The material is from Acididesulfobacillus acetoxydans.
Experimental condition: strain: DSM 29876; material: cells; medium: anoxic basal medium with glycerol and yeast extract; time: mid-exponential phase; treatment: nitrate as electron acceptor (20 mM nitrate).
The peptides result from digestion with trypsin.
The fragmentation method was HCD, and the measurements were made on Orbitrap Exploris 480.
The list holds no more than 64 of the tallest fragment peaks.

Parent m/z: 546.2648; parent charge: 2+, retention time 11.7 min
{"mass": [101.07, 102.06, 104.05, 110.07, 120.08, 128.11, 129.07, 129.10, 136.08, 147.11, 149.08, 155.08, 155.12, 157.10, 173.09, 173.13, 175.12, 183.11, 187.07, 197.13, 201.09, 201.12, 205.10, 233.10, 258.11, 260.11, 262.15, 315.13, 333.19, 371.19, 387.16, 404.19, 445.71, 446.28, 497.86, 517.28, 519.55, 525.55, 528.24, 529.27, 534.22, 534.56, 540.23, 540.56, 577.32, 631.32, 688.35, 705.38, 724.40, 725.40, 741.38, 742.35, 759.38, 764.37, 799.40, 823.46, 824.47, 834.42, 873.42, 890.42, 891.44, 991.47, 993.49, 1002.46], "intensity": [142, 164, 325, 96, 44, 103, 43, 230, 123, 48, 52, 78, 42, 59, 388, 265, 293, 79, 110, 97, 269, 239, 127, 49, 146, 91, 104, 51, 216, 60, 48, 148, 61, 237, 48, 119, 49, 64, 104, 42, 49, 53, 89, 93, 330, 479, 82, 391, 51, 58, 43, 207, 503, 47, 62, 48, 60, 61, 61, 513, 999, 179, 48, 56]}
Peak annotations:
y1: 175.12
y2: 262.15
y3: 333.19
y4: 446.28
y5: 577.32
y6: 705.38
y7: 834.42
y8: 891.44
b2: 201.09
b3: 258.11
y6-NH3: 688.35
y8-H2O: 873.42
y9-H2O: 1002.46
a2: 173.09
internal EG: 187.07
internal QM: 260.11
internal GEQ: 315.13
Q immonium: 101.07
E immonium: 102.06
M immonium: 104.05
Proposed sequence: AEGEQMLASR
Match confidence: very strong
Not ruled out: none in contention
Mods: none | Molecular formula: C43H74N14O17S | Bonds covered: 8 of 9 | Protein: Mg-protoporphyrin IX chelatase (DEACI_4049, A0A8S0XD79) | Position in protein: 84-93 | Taxon: Acididesulfobacillus acetoxydans | Observed mass: 1090.515 Da | Residues whose order the peaks leave open: A1-E2
Probable co-eluting peptide: VTMQNLNDR (2+), giving b2 201.12, y3 404.19, y4 517.28, y5 631.32, y6 759.38, y7 890.42, y8 991.47